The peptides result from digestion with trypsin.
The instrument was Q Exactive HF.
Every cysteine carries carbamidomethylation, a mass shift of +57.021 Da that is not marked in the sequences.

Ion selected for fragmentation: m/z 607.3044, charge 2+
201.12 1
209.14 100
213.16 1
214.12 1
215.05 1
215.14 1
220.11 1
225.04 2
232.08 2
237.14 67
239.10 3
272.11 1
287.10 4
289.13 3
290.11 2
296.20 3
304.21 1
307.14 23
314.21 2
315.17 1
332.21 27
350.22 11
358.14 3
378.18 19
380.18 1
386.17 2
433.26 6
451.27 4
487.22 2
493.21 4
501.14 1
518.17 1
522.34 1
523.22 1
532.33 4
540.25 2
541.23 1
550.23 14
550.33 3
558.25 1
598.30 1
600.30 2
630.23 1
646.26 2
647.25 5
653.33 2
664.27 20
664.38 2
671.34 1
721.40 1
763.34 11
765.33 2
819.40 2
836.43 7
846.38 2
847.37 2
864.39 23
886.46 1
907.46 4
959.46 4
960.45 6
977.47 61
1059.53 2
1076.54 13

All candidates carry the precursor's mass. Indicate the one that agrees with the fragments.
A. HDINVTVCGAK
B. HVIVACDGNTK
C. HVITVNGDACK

HVITVNGDACK, choice C. Totals of matched b and y ions: 1 for A, 6 for B and 17 for C.

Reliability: 99%
Peak annotations: 209.14 [a2] | 237.14 [b2] | 977.47 [y9] | 332.21 [b3-H2O] | 864.39 [y8] | 307.14 [y2] | 664.27 [y6] | 378.18 [y3] | 550.23 [y5] | 1076.54 [y10] | 763.34 [y7] | 350.22 [b3] | 836.43 [b8] | 960.45 [y9-NH3] | 433.26 [b4-H2O] | 647.25 [y6-NH3] | 532.33 [b5-H2O] | 451.27 [b4] | 959.46 [y9-H2O] | 287.10 [internal NGD] | 907.46 [b9] | 493.21 [y4] | 289.13 [y2-H2O] | 296.20 [internal VIT-H2O] | 358.14 [internal NGDA] | 550.33 [b5] | 232.08 [internal AC] | 664.38 [b6] | 314.21 [internal VIT] | 386.17 [internal VNGD] | 290.11 [y2-NH3] | 819.40 [b8-NH3] | 846.38 [y8-H2O] | 646.26 [y6-H2O] | 1059.53 [y10-NH3] | 315.17 [internal TVN] | 213.16 [internal VI] | 201.12 [internal TV] | 214.12 [internal VN] | 522.34 [a5] | 215.14 [internal IT] | 598.30 [p-H2O²⁺] | 721.40 [b7]